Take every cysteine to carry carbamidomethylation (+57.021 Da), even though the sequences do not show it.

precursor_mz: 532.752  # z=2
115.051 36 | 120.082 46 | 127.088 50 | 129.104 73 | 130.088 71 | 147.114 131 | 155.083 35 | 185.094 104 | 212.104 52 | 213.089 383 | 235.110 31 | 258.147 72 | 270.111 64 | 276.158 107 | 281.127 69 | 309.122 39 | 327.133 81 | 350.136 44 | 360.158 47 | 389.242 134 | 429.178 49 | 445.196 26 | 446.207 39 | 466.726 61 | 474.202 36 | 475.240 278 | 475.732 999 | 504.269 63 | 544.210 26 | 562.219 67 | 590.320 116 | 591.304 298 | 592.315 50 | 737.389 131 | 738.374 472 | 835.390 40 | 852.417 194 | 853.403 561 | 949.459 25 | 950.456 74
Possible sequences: {"GGPDFSN(deam)LEK": 0.99}
Modified residues: deamidation on N7
Chemical formula: C46H69N11O18
Intensity explained: 82%
Bond coverage: 8 of 9
Protein match: NudC domain-containing protein 2 (NUDCD2, Q8WVJ2)
Location: 148-157
Residues whose order the peaks leave open: none
Ion assignments: {"147.114": "y1", "276.158": "y2", "389.242": "y3", "504.269": "y4", "591.304": "y5", "738.374": "y6", "853.403": "y7", "950.456": "y8", "475.732": "y8++", "115.051": "b2", "212.104": "b3", "327.133": "b4", "474.202": "b5", "129.104": "y1-H2O", "130.088": "y1-NH3", "258.147": "y2-H2O", "835.390": "y7-H2O", "466.726": "y8-H2O++", "309.122": "b4-H2O", "446.207": "a5", "127.088": "internal-GP-CO", "155.083": "internal-GP", "185.094": "internal-PD-CO", "213.089": "internal-PD", "235.110": "internal-FS", "270.111": "internal-GPD", "350.136": "internal-DFS", "360.158": "internal-PDF", "445.196": "internal-SN(deam)LE", "562.219": "internal-PDFSN(deam)", "120.082": "F immonium"}

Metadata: The sample was obtained from Homo sapiens. Peptides were produced with trypsin as the protease. Tandem mass spectra were obtained by HCD.